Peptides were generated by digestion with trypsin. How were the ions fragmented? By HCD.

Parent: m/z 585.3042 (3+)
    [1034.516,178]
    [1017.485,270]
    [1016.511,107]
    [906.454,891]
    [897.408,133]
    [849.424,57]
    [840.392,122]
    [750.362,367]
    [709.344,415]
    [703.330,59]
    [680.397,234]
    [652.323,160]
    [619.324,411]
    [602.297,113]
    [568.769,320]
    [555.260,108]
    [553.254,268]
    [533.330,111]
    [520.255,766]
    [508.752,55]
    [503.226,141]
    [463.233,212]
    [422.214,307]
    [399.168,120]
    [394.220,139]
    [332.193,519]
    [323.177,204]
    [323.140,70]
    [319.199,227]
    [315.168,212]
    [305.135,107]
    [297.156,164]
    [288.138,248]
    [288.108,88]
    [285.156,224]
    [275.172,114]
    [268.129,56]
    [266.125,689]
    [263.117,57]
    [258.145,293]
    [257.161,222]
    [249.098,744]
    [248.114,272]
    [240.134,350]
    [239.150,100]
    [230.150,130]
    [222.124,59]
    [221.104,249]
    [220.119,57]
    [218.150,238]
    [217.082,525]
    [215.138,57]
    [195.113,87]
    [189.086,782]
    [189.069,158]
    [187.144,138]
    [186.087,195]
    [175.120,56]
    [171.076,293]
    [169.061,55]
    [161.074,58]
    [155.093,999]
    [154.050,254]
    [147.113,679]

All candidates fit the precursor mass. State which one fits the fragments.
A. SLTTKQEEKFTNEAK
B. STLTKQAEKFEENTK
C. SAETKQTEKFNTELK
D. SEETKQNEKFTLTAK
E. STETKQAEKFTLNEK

It's D: SEETKQNEKFTLTAK.

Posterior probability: 99%
Peak labels: 189.086 = a2+, 147.113 = y1+, 217.082 = b2+, 332.193 = y6-NH3++, 709.344 = b12-H2O++, 288.138 = b5++, 218.150 = y2+, 680.397 = y6+, 319.199 = y3+, 533.330 = y5+, 703.330 = b6+